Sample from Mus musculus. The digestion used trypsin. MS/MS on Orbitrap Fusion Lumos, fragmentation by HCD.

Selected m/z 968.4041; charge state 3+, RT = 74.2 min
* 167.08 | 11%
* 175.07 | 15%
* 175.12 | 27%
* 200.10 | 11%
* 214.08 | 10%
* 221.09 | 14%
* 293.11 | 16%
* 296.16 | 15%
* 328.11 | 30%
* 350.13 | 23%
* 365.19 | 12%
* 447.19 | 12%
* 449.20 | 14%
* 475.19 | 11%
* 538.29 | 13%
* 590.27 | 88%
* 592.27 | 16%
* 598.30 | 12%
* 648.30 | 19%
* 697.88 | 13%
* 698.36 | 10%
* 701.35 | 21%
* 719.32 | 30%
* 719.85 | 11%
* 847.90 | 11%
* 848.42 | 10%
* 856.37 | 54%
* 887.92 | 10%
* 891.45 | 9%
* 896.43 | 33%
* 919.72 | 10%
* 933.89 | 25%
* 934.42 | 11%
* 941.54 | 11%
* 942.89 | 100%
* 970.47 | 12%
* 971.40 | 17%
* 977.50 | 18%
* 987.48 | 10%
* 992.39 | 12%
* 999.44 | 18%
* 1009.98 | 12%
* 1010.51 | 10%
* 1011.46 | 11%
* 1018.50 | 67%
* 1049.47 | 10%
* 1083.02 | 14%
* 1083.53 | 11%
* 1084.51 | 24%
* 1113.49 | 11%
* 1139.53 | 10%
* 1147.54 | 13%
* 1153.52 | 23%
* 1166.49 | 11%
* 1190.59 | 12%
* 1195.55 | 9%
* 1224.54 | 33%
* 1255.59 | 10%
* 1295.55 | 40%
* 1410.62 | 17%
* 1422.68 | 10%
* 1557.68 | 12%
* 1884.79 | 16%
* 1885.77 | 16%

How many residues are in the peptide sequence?
The peptide is 26 residues long.

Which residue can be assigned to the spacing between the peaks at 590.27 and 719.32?
The residue matching the gap of 129.05 is glutamate (E), residue mass 129.04.

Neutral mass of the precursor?
(m/z − 1.00728) × 3 = 2902.190 Da.

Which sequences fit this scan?
SSGQGYEVIPDDFDAAS[+79.9663]LDHEPC[+57.0215]ASR (prob. 99%)

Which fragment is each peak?
175.12 y(1)
590.27 y(5)
719.32 y(6)
856.37 y(7)
971.40 y(8)
175.07 b(2)
1018.50 b(10)
1153.52 y(10)-98
1224.54 y(11)-98
648.30 y(12)-98(2+)
1410.62 y(13)-98
1557.68 y(14)-98
1884.79 y(17)-98
942.89 y(17)-98(2+)
999.44 y(18)-98(2+)
1113.49 y(20)-98(2+)
214.08 b(3)-18
221.09 int. GY
293.11 int. YE
328.11 int. PDD
350.13 int. GYE
449.20 int. GYEV
475.19 int. PDDF